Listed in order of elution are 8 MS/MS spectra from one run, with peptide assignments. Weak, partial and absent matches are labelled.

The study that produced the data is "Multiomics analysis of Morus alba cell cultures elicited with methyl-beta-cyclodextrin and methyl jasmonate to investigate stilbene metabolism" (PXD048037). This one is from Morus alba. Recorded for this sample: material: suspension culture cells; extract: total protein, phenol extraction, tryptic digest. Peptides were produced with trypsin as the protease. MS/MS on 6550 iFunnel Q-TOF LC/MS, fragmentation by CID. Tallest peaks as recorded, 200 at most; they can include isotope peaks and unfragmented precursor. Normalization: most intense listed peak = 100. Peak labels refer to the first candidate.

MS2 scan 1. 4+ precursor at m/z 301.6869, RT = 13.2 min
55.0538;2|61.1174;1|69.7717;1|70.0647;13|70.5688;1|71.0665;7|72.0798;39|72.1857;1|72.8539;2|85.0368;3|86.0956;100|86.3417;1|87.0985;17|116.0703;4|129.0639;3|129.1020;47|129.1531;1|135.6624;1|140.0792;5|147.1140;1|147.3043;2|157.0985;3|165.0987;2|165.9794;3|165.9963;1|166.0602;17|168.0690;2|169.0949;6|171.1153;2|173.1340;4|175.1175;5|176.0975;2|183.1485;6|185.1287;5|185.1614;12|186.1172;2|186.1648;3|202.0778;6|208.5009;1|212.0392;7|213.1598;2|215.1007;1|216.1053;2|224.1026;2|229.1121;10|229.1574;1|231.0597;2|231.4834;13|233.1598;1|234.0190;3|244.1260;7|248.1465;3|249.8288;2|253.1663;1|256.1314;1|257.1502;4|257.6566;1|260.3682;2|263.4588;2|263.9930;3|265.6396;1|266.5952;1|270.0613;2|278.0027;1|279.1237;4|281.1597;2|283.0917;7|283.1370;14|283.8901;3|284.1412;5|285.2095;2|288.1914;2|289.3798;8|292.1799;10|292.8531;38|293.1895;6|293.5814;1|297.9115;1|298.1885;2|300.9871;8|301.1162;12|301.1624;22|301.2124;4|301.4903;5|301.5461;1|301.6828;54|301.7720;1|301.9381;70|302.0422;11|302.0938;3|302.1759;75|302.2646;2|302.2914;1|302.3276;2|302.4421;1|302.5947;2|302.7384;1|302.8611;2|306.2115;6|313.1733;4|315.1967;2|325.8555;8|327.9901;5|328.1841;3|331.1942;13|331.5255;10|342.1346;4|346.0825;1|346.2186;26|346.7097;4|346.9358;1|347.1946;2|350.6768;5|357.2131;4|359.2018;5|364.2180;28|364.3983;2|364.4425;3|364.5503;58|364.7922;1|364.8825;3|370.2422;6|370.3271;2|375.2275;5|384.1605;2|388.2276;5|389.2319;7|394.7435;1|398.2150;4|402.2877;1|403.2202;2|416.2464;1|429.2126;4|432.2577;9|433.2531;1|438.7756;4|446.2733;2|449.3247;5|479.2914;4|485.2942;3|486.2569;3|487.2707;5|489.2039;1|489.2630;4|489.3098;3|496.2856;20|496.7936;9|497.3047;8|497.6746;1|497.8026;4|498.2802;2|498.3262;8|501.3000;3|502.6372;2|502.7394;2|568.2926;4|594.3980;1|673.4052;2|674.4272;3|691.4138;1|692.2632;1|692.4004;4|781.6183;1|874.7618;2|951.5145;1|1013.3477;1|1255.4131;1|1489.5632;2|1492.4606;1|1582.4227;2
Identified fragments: y1 147.1140 | y6 691.4138 | y6(2+) 346.2186 | y8(2+) 438.7756 | y8(3+) 292.8531 | y9(2+) 496.2856 | y9(3+) 331.1942 | y10(3+) 364.2180 | b2 213.1598 | b3 328.1841 | b5(2+) 257.1502 | y1-H2O 129.1020 | b5-H2O(2+) 248.1465 | a2 185.1614 | imm. P 70.0647 | imm. V 72.0798 | imm. L/I 86.0956 | imm. L/I iso1 87.0985 | a2 iso1 186.1648 | y8(3+) iso1 293.1895 | y9(3+) iso1 331.5255
Proposed peptides:
1. LVDGKPPPRPK - 60%

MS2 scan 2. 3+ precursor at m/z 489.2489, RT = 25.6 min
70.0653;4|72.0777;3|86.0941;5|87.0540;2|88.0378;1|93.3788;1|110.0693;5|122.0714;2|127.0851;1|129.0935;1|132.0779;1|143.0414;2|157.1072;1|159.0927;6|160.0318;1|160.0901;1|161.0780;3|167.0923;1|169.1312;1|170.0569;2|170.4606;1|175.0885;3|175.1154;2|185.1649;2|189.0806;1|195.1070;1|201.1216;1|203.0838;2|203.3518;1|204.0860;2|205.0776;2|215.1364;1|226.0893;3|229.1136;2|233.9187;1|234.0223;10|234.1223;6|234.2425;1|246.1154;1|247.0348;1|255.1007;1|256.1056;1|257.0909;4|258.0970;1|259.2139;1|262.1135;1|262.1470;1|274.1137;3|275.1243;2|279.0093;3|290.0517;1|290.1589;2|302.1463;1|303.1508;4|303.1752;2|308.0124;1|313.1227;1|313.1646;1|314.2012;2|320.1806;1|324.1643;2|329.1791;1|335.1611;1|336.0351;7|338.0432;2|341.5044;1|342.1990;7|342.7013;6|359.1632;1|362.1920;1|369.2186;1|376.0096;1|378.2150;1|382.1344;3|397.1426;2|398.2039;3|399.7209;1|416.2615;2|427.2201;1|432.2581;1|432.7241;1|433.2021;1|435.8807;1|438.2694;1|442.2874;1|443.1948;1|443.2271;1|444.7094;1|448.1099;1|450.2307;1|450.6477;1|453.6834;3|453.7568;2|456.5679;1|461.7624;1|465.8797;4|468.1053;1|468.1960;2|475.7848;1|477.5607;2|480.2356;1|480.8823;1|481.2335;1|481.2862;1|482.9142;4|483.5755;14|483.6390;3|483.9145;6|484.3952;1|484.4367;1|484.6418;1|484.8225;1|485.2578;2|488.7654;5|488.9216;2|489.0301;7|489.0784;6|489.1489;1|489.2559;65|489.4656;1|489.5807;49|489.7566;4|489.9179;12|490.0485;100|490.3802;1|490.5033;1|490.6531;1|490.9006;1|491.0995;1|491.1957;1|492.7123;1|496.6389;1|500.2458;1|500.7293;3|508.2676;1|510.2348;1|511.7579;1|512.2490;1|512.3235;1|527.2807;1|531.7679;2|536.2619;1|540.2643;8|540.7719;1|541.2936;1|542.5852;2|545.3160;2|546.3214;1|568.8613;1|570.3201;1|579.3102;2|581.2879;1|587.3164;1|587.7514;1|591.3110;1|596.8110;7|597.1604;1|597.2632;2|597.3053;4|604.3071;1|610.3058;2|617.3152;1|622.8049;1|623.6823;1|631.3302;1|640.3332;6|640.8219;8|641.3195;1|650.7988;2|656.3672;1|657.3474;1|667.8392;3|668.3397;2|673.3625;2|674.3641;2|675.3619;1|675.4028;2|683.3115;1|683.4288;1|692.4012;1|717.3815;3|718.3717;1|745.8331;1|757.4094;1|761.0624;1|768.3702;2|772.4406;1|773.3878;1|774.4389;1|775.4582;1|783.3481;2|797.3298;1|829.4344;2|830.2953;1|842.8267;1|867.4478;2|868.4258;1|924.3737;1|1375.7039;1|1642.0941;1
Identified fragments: y1 175.1154 | y3 369.2186 | y6(2+) 342.1990 | y7(2+) 399.7209 | y8(2+) 443.2271 | y9(2+) 511.7579 | y10(2+) 540.2643 | y11(2+) 596.8110 | y12(2+) 640.3332 | y12(3+) 427.2201 | b2 274.1137 | b5 581.2879 | b7 783.3481 | y1-H2O 157.1072 | y8-H2O 867.4478 | y8-NH3 868.4258 | y10-NH3(2+) 531.7679 | y12-H2O(2+) 631.3302 | b2-H2O 256.1056 | p-NH3(3+) 483.5755 | int(GHSD) 397.1426 | imm. P 70.0653 | imm. L/I 86.0941 | imm. D 88.0378 | imm. H 110.0693 | imm. W 159.0927 | y6(2+) iso1 342.7013 | p-NH3(3+) iso1 483.9145
Proposed peptides:
1. WSIGHSDGTRPPR - 99%
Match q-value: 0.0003 | Source protein: Hsp70-binding protein 1 (L484_009458, W9RWP5)

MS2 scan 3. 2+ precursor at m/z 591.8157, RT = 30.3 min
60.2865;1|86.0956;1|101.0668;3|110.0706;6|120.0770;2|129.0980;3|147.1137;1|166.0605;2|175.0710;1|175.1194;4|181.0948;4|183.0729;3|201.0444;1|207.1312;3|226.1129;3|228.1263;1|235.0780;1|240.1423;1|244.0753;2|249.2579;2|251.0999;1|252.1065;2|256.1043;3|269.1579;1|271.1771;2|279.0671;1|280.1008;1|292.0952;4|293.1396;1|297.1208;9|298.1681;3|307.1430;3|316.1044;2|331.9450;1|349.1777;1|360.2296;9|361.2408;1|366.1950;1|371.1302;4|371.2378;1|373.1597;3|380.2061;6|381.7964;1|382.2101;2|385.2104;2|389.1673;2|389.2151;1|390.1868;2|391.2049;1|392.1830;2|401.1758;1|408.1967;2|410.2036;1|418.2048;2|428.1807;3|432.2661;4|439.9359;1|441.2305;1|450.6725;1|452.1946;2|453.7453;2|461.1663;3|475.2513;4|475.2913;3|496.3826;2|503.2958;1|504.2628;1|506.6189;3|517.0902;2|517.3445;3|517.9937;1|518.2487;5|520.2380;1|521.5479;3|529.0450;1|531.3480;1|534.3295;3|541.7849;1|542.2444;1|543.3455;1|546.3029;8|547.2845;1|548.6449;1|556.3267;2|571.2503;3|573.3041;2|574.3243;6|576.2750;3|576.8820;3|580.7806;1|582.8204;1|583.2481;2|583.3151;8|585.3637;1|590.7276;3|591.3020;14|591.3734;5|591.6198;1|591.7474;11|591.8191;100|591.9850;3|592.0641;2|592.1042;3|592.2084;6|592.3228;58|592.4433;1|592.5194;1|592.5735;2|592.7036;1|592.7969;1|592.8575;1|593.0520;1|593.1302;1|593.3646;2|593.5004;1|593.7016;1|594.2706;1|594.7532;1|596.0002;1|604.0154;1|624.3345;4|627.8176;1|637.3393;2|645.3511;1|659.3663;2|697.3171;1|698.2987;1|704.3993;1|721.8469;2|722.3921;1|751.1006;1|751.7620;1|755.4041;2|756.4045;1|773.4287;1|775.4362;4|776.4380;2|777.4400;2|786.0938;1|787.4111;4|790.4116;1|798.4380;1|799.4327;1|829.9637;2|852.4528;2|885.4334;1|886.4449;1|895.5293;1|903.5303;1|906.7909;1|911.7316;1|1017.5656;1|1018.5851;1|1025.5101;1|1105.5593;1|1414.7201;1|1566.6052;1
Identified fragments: y1 147.1137 | y3 360.2296 | y5 546.3029 | y7 773.4287 | b2 183.0729 | b3 297.1208 | b4 410.2036 | b6 637.3393 | y7-H2O 755.4041 | a4 382.2101 | p-H2O(2+) 582.8204 | p-NH3(2+) 583.3151 | p(2+) 591.8191 | imm. L/I 86.0956 | y7-H2O iso1 756.4045
Proposed peptides:
1. (pyro)-QANINIADGRK - 75%

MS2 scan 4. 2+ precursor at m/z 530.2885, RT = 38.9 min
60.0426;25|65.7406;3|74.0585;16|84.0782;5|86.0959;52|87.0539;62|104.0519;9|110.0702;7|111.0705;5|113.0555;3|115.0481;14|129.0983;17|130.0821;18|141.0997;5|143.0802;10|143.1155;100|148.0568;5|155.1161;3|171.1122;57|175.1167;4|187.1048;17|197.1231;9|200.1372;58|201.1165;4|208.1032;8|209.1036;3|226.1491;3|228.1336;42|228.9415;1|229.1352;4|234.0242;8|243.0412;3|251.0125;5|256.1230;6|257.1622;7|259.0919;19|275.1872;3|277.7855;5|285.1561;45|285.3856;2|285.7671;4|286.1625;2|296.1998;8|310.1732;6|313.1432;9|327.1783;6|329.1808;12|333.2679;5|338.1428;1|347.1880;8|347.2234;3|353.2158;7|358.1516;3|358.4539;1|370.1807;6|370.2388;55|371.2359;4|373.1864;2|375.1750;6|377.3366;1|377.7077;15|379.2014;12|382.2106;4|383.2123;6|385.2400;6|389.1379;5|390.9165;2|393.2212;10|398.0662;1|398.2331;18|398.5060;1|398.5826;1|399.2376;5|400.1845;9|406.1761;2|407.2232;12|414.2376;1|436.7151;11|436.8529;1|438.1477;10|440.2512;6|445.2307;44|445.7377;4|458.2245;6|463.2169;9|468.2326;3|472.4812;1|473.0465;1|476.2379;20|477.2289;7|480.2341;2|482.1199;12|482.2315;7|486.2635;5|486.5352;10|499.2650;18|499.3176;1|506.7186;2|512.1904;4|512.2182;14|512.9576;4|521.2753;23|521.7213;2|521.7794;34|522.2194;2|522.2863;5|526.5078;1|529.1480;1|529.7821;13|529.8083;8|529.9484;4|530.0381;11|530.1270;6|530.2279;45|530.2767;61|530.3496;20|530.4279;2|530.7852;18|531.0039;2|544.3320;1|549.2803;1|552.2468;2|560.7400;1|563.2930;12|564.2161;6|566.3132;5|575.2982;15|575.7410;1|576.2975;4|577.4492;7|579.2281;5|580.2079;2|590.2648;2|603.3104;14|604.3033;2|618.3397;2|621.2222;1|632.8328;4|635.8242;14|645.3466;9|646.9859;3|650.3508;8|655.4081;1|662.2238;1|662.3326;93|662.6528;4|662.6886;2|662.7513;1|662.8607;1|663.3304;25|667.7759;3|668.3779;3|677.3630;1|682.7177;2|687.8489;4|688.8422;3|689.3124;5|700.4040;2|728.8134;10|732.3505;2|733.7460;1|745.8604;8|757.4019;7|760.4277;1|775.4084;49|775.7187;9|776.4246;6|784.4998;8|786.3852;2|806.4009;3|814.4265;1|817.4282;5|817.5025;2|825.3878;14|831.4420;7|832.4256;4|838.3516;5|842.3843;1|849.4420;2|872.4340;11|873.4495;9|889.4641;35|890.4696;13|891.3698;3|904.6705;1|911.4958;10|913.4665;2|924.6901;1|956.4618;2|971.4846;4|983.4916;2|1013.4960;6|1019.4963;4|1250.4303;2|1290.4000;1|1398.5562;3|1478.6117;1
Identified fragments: y3 347.1880 | y4 476.2379 | y5 575.2982 | y6 662.3326 | y7 775.4084 | y8 889.4641 | y8(2+) 445.2307 | b2 171.1122 | b3 285.1561 | b4 398.2331 | b9 913.4665 | y2-H2O 200.1372 | y3-H2O 329.1808 | y4-H2O 458.2245 | y7-H2O 757.4019 | y7-H2O(2+) 379.2014 | y8-NH3 872.4340 | y8-NH3(2+) 436.7151 | b8-NH3 825.3878 | a2 143.1155 | a3 257.1622 | p-H2O(2+) 521.2753 | p-NH3(2+) 521.7794 | int(SV) 187.1048 | int(LN) 228.1336 | int(EE) 259.0919 | imm. L/I 86.0959 | imm. N 87.0539 | int(LN) iso1 229.1352 | b3 iso1 286.1625 | b4 iso1 399.2376 | y5 iso1 576.2975 | y8 iso1 890.4696
Proposed peptides:
1. GLNISVEEAK - 99%
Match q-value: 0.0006 | Source protein: MORF/ORRM1/DAG-like MORF domain-containing protein (L484_003751, W9ST80)

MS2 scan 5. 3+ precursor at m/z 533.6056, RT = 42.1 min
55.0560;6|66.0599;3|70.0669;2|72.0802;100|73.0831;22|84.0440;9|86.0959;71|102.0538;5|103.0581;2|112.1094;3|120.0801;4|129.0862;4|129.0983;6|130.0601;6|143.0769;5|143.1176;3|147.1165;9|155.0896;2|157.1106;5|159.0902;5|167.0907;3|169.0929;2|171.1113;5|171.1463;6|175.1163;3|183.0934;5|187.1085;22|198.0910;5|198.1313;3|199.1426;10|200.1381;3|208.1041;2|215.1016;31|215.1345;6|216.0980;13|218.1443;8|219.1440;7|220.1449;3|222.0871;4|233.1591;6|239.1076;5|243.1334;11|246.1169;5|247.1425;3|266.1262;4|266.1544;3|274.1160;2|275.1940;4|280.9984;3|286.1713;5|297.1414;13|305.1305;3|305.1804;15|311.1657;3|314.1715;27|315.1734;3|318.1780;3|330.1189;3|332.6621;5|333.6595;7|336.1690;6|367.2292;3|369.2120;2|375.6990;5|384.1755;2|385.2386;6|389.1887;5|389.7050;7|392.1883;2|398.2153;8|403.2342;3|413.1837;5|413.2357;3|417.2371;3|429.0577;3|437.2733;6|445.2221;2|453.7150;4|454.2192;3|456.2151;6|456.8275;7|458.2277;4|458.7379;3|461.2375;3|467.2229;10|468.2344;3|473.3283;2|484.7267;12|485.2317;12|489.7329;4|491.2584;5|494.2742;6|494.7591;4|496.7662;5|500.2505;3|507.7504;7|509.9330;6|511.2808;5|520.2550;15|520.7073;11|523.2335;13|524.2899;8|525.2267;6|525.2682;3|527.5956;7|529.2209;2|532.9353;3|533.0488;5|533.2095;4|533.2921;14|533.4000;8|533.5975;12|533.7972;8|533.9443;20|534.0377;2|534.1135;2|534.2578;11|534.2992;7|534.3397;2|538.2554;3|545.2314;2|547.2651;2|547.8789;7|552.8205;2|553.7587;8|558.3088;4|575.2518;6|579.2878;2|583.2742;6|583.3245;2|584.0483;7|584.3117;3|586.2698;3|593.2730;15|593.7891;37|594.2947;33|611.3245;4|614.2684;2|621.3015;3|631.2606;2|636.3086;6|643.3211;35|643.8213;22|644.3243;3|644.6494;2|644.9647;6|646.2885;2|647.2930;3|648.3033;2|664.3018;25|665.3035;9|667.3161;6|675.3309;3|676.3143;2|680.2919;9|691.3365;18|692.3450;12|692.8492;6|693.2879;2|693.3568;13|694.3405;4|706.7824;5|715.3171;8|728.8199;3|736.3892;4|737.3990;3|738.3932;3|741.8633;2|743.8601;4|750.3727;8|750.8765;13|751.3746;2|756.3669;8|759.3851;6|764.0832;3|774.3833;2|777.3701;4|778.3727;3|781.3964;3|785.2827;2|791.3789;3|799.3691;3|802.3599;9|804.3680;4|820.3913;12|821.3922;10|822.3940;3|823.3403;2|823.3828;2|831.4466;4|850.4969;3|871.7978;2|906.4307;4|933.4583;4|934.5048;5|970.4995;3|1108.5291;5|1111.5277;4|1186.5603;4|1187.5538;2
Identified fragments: y1 175.1163 | y3 467.2229 | y4 538.2554 | y6 774.3833 | y9(2+) 520.2550 | y10 1186.5603 | y10(2+) 593.7891 | y11(2+) 643.3211 | y13(2+) 750.3727 | b2 215.1016 | b3 314.1715 | b4 413.2357 | y6-H2O 756.3669 | y13-NH3(2+) 741.8633 | a2 187.1085 | a3 286.1713 | p-H2O(3+) 527.5956 | int(AGH) 266.1262 | int(VFA) 318.1780 | int(DVVF) 461.2375 | imm. V 72.0802 | imm. E-H2O 84.0440 | imm. E 102.0538 | imm. F 120.0801 | imm. V iso1 73.0831 | b3 iso1 315.1734 | y10(2+) iso1 594.2947 | y11(2+) iso1 643.8213 | y11(2+) iso2 644.3243 | y13(2+) iso1 750.8765 | y13(2+) iso2 751.3746 | y10 iso1 1187.5538
Proposed peptides:
1. VDVVFAGHVHAYER - 90%
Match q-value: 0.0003

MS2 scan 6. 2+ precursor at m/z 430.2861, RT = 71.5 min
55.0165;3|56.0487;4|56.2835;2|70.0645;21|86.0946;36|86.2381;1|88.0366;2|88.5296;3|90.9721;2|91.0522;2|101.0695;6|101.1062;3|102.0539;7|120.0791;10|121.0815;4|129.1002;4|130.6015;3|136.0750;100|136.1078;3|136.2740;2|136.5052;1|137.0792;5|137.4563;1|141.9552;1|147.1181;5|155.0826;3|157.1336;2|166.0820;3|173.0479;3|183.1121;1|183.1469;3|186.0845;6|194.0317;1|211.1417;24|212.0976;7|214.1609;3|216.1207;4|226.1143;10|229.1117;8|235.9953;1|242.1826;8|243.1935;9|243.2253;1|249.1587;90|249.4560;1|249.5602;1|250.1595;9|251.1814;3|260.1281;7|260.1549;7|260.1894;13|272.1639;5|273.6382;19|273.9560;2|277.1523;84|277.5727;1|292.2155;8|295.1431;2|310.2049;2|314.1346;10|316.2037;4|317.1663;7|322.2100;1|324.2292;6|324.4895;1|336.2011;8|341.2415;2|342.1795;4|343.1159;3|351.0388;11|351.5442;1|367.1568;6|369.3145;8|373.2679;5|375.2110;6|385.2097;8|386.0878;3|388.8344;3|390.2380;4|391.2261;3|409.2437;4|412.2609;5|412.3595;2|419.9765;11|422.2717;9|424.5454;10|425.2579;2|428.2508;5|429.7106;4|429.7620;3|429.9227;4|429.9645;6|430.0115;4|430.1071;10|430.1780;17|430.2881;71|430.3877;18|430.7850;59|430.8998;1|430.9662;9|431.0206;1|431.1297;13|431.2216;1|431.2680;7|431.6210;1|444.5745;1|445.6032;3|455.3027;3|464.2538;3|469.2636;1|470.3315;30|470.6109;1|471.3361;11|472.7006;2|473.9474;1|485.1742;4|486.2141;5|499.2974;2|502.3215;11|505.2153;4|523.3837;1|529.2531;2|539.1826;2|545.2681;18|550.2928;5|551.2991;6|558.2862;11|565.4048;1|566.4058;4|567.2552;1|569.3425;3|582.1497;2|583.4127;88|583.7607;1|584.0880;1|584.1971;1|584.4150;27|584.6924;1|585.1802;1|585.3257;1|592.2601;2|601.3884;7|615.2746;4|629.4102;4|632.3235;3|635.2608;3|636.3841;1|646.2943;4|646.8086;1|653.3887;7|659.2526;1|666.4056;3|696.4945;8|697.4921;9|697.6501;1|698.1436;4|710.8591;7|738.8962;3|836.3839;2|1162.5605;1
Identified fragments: y4 470.3315 | y5 583.4127 | y5(2+) 292.2155 | y6 696.4945 | b2 277.1523 | b3 390.2380 | y1-H2O 129.1002 | y2-H2O 242.1826 | a2 249.1587 | int(LP-CO) 183.1469 | int(LP) 211.1417 | imm. P 70.0645 | imm. L/I 86.0946 | imm. K 101.1062 | imm. Y 136.0750 | a2 iso1 250.1595 | y4 iso1 471.3361
Proposed peptides:
1. YLLPILK - 50%

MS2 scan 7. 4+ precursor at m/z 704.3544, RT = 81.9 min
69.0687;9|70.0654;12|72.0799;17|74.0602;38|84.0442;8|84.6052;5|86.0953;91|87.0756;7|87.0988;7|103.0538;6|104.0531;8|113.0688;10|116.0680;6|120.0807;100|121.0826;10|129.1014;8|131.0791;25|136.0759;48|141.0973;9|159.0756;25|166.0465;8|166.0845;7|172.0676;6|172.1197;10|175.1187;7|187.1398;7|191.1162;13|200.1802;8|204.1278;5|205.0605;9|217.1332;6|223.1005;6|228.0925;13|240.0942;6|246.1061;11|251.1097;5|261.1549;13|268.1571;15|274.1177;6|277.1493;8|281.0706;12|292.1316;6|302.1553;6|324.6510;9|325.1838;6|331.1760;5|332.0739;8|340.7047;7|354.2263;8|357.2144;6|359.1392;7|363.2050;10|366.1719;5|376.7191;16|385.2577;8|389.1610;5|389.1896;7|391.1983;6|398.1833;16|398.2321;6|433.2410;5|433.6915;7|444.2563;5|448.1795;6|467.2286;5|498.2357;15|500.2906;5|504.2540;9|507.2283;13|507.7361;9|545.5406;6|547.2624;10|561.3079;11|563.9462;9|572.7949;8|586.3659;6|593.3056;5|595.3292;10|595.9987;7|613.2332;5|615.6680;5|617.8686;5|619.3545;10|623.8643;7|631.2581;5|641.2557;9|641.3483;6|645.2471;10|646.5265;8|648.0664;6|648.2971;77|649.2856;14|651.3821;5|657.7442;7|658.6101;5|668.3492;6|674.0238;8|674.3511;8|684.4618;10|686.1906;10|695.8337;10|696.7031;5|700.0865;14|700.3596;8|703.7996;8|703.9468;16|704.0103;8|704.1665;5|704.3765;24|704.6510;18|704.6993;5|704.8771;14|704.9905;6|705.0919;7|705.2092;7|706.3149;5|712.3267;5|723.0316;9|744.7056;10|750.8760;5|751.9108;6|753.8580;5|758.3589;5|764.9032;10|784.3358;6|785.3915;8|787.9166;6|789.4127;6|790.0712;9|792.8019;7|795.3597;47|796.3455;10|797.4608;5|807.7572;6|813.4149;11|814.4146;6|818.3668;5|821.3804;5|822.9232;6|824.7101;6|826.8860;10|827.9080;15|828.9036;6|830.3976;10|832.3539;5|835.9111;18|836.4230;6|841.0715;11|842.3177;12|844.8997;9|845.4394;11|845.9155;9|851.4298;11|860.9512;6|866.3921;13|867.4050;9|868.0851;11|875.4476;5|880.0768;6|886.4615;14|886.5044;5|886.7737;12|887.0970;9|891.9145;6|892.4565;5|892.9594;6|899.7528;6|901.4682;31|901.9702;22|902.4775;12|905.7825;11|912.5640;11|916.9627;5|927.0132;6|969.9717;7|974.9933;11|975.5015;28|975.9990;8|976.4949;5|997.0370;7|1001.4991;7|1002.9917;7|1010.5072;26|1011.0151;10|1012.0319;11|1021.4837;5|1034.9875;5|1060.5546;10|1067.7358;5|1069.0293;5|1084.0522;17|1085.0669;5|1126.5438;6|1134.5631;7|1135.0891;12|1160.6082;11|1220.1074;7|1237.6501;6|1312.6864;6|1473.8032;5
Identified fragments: y1 175.1187 | y5 648.2971 | y5(2+) 324.6510 | y6 795.3597 | y6(2+) 398.1833 | y7 866.3921 | y8(2+) 507.2283 | y9 1126.5438 | y14(2+) 827.9080 | y17(2+) 1021.4837 | y21(3+) 813.4149 | b2 159.0756 | b3 246.1061 | b5 448.1795 | b6 547.2624 | b14(2+) 750.8760 | b17(2+) 901.4682 | b18(2+) 974.9933 | b19(2+) 1010.5072 | b19(3+) 674.0238 | b20(2+) 1084.0522 | b20(3+) 723.0316 | b21(2+) 1134.5631 | y5-NH3 631.2581 | y8-H2O(2+) 498.2357 | y18-H2O(2+) 1069.0293 | b3-H2O 228.0925 | b4-H2O 359.1392 | b15-H2O(2+) 785.3915 | b16-H2O(2+) 835.9111 | b16-NH3(2+) 836.4230 | b17-H2O(2+) 892.4565 | b17-NH3(2+) 892.9594 | b19-H2O(2+) 1001.4991 | a1 74.0602 | a2 131.0791 | p-NH3(4+) 700.0865 | int(TIFA) 433.2410 | int(FAFT) 467.2286 | int(YRPS) 504.2540 | imm. P 70.0654 | imm. V 72.0799 | imm. E-H2O 84.0442 | imm. L/I 86.0953 | imm. M 104.0531 | imm. F 120.0807 | imm. Y 136.0759 | imm. L/I iso1 87.0988 | imm. F iso1 121.0826 | b17(2+) iso1 901.9702 | b17(2+) iso2 902.4775 | b19(2+) iso1 1011.0151
Proposed peptides:
1. TGSMAVLLSHYRPSSTIFAFTNEER - 90%
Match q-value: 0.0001 | Source protein: Pyruvate kinase (L484_023313, W9RWF7)

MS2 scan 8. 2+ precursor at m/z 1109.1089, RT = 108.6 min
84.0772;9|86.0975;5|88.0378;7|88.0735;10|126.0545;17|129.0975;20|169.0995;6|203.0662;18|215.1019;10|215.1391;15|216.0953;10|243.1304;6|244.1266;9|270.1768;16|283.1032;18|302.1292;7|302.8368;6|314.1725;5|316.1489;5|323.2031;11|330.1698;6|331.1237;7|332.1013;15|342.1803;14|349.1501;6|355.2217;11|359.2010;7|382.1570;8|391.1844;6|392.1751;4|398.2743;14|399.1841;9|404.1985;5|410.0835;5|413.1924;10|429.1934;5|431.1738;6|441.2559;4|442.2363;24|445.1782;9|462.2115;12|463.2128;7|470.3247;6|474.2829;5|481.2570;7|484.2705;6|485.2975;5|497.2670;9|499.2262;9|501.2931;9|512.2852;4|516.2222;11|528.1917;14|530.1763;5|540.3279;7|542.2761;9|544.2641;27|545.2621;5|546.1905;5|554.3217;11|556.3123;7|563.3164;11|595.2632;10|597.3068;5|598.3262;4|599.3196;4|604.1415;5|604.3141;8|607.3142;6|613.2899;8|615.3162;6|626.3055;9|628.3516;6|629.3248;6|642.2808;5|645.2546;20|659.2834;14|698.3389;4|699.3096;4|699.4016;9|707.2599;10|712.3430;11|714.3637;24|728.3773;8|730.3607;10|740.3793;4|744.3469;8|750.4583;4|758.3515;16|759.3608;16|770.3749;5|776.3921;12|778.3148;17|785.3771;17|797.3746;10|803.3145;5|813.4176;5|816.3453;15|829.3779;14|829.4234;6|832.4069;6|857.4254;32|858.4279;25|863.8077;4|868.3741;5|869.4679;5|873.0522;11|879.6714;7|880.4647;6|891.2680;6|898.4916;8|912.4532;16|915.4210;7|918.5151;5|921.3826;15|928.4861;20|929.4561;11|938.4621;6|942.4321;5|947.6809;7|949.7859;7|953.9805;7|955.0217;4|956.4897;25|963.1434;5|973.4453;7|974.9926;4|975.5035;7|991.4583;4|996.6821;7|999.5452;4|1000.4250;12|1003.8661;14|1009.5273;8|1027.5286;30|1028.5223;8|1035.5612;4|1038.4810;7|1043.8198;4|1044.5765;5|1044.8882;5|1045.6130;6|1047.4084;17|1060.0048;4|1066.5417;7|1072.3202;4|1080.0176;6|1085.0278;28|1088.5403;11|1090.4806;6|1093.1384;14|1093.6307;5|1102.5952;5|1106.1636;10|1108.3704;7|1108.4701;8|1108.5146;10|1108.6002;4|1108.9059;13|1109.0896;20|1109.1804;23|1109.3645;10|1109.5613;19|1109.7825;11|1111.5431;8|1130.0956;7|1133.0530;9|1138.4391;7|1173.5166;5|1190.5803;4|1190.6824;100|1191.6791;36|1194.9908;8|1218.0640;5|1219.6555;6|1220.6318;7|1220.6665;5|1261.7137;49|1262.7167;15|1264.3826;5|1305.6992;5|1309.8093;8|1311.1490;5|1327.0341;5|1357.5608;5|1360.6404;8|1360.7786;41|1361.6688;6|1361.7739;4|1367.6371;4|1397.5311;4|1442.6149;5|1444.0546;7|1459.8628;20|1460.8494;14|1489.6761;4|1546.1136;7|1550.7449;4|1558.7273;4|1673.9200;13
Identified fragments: y4 474.2829 | y10 1190.6824 | y11 1261.7137 | y12 1360.7786 | y13 1459.8628 | y15 1673.9200 | b2 243.1304 | b3 330.1698 | b5 544.2641 | b6 659.2834 | b7 758.3515 | b8 857.4254 | b9 956.4897 | b10 1027.5286 | b9-H2O 938.4621 | b10-H2O 1009.5273 | a2 215.1391 | a7 730.3607 | a8 829.4234 | int(VDV) 314.1725 | int(PPF) 342.1803 | int(DVDV) 429.1934 | int(ESDV) 431.1738 | int(PPFVY) 604.3141 | imm. L/I 86.0975 | imm. D 88.0378 | b7 iso1 759.3608 | b8 iso1 858.4279 | y10 iso1 1191.6791 | y11 iso1 1262.7167 | y12 iso1 1361.7739
Proposed peptides:
1. LESDVDVVVAPPFVYLDLVK - 90%
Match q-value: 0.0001 | Source protein: Triosephosphate isomerase (L484_024951, W9R6S4)